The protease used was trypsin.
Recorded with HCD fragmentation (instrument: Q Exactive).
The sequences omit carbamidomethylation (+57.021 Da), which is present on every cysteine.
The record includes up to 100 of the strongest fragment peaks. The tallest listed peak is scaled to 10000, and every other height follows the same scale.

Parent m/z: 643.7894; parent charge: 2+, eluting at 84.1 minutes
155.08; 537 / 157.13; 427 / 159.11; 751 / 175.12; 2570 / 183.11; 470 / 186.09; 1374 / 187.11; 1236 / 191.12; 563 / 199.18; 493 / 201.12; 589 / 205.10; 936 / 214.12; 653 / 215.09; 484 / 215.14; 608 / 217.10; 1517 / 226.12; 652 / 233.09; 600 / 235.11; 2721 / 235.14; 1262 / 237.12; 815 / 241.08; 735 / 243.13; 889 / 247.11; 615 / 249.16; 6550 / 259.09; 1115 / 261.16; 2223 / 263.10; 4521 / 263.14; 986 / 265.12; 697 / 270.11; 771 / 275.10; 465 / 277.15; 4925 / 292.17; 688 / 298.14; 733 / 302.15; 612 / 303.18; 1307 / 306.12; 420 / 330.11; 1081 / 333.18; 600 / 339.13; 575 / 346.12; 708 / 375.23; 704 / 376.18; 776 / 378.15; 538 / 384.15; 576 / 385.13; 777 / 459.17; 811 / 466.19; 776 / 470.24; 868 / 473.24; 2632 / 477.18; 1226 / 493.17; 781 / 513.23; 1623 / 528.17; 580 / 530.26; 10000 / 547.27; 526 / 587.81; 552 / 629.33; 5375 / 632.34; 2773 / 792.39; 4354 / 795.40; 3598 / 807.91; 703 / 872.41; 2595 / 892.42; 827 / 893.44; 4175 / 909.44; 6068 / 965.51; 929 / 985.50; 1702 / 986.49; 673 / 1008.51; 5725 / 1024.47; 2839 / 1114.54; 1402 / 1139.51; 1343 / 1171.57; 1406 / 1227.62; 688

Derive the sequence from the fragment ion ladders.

Precursor m/z 643.7894 at 2+ works out to 1285.564 Da neutral mass.

The y ions, taken from the C-terminus, build up from water plus a proton (19.018):
y2 261.16: +242.14 = a gap that fits E + L/I, or K + N (order open)
y3 376.18: +115.02 = D
y4 473.24: +97.06 = P
y5 530.26: +57.02 = G
y6 629.33: +99.07 = V
y7 792.39: +163.06 = Y
y8 893.44: +101.05 = T
y9 1024.47: +131.03 = M
y10 1139.51: +115.04 = D
From: last y ion; to: whole peptide (MH+); difference: 147.06 = F

Result: FDMTYVGPD[242.14], incomplete where a mass is shown.

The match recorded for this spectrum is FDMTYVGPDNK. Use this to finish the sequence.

The gap of 242.14 is NK, calculated 242.138.
Calculated mass 1285.565 Da; observed 1285.564 Da.

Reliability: 99%
Annotation: 235.11 a2 | 261.16 y2 | 263.10 b2 | 270.11 internal GPD | 376.18 y3 | 384.15 internal GPDN | 473.24 y4 | 477.18 b4-H2O | 513.23 y5-NH3 | 530.26 y5 | 629.33 y6 | 792.39 y7 | 893.44 y8 | 1024.47 y9 | 1139.51 y10
Another precursor seems to contribute: IYVNYTENLR (2+, m/z 642.83): 175.12 y1 | 277.15 b2 | 632.34 y5 | 795.40 y6 | 909.44 y7 | 1008.51 y8